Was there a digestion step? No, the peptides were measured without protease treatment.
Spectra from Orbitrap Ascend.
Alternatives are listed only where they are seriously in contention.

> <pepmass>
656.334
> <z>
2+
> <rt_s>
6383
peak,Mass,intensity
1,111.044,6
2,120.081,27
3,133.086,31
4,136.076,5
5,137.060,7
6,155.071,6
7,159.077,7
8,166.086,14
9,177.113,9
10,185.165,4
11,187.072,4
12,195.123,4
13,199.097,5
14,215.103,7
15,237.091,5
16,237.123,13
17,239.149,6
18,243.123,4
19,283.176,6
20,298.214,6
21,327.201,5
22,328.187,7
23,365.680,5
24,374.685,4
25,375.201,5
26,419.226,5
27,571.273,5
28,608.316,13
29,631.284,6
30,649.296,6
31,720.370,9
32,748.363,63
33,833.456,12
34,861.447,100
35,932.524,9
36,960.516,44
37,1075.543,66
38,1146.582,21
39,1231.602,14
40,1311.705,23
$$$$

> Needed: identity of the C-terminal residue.
Phenylalanine (F)

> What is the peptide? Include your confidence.
REFESVLVDAF
Confidence: firm, 99%

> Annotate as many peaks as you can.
[(120.081, "immonium F"), (159.077, "DA-CO internal"), (166.086, "y(1)"), (187.072, "DA internal"), (215.103, "VD internal"), (237.123, "y(2)"), (328.187, "LVD internal"), (365.680, "b(6)-H2O++"), (374.685, "b(6)++"), (631.284, "b(5)-H2O"), (649.296, "b(5)"), (720.370, "a(6)"), (748.363, "b(6)"), (833.456, "a(7)"), (861.447, "b(7)"), (932.524, "a(8)"), (960.516, "b(8)"), (1075.543, "b(9)"), (1146.582, "b(10)")]